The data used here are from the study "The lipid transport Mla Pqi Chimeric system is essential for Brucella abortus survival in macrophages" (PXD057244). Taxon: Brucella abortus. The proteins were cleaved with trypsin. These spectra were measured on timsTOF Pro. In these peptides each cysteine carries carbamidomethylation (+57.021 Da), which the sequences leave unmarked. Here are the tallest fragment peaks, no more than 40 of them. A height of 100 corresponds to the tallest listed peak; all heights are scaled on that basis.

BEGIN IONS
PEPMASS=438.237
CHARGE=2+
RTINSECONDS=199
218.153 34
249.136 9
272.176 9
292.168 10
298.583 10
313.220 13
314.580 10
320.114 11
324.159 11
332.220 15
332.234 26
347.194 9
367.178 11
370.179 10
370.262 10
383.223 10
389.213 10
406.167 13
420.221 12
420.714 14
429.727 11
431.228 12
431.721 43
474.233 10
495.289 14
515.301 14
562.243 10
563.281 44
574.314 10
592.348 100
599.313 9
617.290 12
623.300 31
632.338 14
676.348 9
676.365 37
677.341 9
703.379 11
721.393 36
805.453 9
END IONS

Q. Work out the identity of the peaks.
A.
- y5, 592.348
- y6, 721.393
- y3, 332.234
- y4, 495.289
- y6-H2O, 703.379
- prec-NH3^2, 429.727

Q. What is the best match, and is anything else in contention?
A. GPEPYKGK (probable, 95%)

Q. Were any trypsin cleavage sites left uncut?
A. Yes, 1: after K6.

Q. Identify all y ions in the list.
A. y3, y4, y5 and y6.

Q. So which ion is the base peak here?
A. The signal at m/z 592.348 is annotated y5: the last 5 residues (PYKGK), charge 1+.